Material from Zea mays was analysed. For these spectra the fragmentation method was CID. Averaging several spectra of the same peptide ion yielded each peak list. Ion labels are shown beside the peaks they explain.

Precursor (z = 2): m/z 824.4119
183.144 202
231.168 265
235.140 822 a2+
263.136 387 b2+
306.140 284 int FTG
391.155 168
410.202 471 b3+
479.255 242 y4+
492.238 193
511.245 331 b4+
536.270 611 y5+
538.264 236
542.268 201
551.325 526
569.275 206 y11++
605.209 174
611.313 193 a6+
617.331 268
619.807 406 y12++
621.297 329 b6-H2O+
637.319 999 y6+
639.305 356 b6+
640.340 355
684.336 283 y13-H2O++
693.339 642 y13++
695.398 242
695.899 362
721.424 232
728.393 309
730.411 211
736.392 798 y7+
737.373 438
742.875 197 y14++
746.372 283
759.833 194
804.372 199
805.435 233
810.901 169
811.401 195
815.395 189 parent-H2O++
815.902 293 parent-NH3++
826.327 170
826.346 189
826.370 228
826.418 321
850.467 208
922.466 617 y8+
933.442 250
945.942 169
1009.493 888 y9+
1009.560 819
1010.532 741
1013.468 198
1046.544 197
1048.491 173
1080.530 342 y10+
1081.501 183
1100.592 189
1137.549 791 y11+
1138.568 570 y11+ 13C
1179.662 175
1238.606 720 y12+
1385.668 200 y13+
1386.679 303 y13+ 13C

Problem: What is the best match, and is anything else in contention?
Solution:
1. YVFTGASWVTGAFNK: 0.99